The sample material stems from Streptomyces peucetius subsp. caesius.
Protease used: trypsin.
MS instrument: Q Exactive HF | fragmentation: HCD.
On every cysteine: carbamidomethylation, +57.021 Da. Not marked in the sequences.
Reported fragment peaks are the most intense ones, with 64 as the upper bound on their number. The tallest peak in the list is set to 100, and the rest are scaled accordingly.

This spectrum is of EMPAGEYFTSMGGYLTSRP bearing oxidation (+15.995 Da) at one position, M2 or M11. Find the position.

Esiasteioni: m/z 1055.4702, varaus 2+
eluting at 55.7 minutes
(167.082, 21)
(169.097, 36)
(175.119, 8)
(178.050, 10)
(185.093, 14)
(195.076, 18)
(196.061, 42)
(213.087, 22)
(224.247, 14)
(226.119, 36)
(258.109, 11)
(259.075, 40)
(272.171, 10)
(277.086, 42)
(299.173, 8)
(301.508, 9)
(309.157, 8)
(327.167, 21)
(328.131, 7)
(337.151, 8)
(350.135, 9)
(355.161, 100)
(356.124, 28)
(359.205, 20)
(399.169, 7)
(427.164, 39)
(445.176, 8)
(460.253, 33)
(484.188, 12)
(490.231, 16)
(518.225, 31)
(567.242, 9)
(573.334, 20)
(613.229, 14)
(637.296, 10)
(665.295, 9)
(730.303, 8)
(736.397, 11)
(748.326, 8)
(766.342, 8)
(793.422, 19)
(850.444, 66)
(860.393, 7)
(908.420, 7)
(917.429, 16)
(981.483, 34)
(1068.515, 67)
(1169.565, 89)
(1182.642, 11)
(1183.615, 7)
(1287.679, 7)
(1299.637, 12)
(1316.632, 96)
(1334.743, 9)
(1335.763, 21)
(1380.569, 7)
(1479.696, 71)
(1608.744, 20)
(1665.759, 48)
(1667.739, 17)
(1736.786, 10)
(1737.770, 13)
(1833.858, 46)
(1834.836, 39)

For y11+ at 1169.565, y12+ at 1316.632 and y13+ at 1479.696, M2 gives a match and placement on M11 gives none. M2 is the site: EM[+15.9949]PAGEYFTSMGGYLTSRP.

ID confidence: confident
Explained peaks: 272.171 = y2+; 359.205 = y3+; 460.253 = y4+; 573.334 = y5+; 736.397 = y6+; 793.422 = y7+; 850.444 = y8+; 981.483 = y9+; 1068.515 = y10+; 1169.565 = y11+; 1316.632 = y12+; 1479.696 = y13+; 1608.744 = y14+; 1665.759 = y15+; 1736.786 = y16+; 1833.858 = y17+; 917.429 = y17++; 277.086 = b2+; 445.176 = b4+; 860.393 = y16-NH3++; 908.420 = y17-H2O++; 213.087 = b2-CH4SO+; 259.075 = b2-H2O+; 356.124 = b3-H2O+; 427.164 = b4-H2O+; 484.188 = b5-H2O+; 567.242 = b6-CH4SO+; 613.229 = b6-H2O+; 730.303 = b7-CH4SO+; 169.097 = PA internal; 226.119 = PAG internal; 258.109 = AGE internal; 350.135 = GEY internal; 355.161 = PAGE internal; 518.225 = PAGEY internal; 665.295 = PAGEYF internal